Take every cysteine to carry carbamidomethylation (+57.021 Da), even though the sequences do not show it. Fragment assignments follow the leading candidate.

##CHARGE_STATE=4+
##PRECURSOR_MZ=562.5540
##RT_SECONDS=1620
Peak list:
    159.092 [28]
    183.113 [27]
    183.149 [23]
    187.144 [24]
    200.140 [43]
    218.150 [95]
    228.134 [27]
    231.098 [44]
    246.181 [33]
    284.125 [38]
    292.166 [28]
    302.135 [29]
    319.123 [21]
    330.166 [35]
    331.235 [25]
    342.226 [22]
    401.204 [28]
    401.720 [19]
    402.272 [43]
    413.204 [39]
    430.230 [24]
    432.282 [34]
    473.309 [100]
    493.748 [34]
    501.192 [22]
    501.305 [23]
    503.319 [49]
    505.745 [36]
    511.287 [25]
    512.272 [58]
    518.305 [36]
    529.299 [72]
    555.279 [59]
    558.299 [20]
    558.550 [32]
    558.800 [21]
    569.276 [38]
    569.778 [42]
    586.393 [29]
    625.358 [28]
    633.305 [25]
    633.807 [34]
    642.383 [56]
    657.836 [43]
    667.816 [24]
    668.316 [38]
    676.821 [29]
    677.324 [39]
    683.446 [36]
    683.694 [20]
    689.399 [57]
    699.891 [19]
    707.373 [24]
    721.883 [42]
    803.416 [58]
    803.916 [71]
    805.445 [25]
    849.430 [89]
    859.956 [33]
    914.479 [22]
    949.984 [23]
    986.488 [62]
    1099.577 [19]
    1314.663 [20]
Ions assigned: y2 at 218.150, y7 at 849.430, b5 at 529.299, y13++ isotope at 803.916, y8 at 986.488, y13++ at 803.416, b5-NH3 at 512.272, y6 at 689.399, b6 at 642.383, y5 at 503.319, internal-TE at 231.098, y11++ at 657.836, b2 at 200.140, y12++ at 721.883, b4-NH3 at 413.204, internal-ATE-H2O at 284.125, internal-TEV at 330.166, y8++ at 493.748, y4 at 432.282, y14++ at 859.956, parent-NH3++++ isotope at 558.550, internal-ATE at 302.135, b6-NH3 at 625.358, immonium W at 159.092, internal-ATEV at 401.204, internal-YK at 292.166, b2-NH3 at 183.113, y3 at 331.235, b5-H2O at 511.287, b7 at 805.445, b4 at 430.230, a5 at 501.305, b16-H2O++ at 949.984, parent-NH3++++ 2nd isotope at 558.800, y11 at 1314.663, parent-NH3++++ at 558.299, b12++ at 699.891, y9 at 1099.577
Likeliest peptide: KATEVIYKNTLHCWATIAK (0.99)
Modified residues: only the fixed ones | Monoisotopic mass: 2246.1882 Da | Intensity explained: 63% | Bond coverage: 14 of 18 | Protein match: ADP,ATP carrier protein (sesB, Q26365) | Location: 259-277

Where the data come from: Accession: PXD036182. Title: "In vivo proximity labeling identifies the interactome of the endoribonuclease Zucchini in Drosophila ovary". The sample material stems from Drosophila melanogaster. Sample details: material: ovary; genotype: transgenic Zucchini-TurboID; treatment: bait: Zucchini-TurboID; extract: streptavidin-enriched biotinylated peptides. enzyme=trypsin. Acquired on Orbitrap Eclipse with HCD.